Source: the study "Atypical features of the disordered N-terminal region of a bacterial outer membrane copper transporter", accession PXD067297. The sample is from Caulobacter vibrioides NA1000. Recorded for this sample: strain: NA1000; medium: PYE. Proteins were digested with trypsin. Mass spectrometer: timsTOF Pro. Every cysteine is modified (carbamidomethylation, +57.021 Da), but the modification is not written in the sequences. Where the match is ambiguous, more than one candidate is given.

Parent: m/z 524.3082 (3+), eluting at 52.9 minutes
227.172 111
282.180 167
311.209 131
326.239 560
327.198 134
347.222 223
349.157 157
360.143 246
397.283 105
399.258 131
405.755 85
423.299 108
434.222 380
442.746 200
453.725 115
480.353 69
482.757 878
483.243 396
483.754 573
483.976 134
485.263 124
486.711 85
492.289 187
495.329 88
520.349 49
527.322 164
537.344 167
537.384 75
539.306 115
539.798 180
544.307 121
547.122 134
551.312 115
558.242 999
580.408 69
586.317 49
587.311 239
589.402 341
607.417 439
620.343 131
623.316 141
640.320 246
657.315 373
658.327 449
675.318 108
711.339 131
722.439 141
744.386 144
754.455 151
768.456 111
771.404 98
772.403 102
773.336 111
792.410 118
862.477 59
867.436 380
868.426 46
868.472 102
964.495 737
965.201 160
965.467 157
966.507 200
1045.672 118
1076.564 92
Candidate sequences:
  APLVLLPPLVMHDR, 0.90
Modifications: none | Chemical formula: C73H123N19O17S | Monoisotopic mass: 1569.9065 Da | Matched intensity: 36% | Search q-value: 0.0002 | Precursor neutral mass: 1569.903 Da
Ion assignments: 282.18 is b3; 434.22 is y7++; 482.76 is y8++; 539.31 is y9++; 558.24 is y4; 589.40 is b6-H2O; 607.42 is b6; 657.32 is y5; 867.44 is y7; 964.50 is y8